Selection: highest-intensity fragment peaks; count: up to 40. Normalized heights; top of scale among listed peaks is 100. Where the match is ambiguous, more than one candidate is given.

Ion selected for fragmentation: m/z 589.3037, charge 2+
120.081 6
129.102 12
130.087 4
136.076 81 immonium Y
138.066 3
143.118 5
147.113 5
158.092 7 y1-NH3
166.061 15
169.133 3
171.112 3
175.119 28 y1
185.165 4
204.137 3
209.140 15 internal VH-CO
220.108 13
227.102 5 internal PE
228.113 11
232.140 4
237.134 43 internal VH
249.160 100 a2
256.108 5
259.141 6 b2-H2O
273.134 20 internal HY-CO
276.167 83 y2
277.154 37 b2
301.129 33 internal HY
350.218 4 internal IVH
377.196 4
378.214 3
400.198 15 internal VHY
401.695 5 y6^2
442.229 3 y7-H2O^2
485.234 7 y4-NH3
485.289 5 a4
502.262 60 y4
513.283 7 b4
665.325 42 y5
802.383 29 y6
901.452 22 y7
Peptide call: YIVHYPETR
Confidence: 99%
PTMs: none
Formula: C55H80N14O15
Mass error: +0.1 ppm
Backbone bonds with an ion: 6 of 8

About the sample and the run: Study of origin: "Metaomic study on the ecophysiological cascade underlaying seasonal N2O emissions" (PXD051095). Conditions of this sample: organism: wastewater treatment plant microbial community; extract: total protein, tryptic peptides. Digestion of the proteins employed trypsin. These are HCD spectra acquired on Q Exactive Plus.